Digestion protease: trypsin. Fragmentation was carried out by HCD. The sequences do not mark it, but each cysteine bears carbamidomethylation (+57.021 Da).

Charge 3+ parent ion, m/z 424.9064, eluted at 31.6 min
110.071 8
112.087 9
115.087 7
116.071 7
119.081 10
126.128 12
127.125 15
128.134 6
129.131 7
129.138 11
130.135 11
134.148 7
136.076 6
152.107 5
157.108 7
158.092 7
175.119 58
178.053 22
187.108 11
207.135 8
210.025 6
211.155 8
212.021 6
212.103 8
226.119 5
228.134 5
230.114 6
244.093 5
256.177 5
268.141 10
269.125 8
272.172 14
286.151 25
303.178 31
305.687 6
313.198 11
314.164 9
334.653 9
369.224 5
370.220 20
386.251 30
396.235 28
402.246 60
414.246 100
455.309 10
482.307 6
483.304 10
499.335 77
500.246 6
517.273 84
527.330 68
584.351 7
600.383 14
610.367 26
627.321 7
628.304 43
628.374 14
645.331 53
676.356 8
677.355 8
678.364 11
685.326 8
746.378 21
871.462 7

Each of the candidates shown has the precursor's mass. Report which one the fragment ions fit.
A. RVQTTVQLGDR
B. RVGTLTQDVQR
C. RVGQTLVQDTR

B, RVGTLTQDVQR.

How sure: 0.99
Assignments:
175.119	y1
303.178	y2
402.246	y3
517.273	y4
645.331	y5
746.378	y6
256.177	b2
313.198	b3
414.246	b4
527.330	b5
628.374	b6
871.462	b8
157.108	y1-H2O
158.092	y1-NH3
286.151	y2-NH3
500.246	y4-NH3
627.321	y5-H2O
628.304	y5-NH3
314.164	y5-H2O++
396.235	b4-H2O
610.367	b6-H2O
305.687	b6-H2O++
386.251	a4
499.335	a5
600.383	a6
212.103	int TQ-H2O
228.134	int VQ
230.114	int TQ
244.093	int QD
112.087	imm R-NH3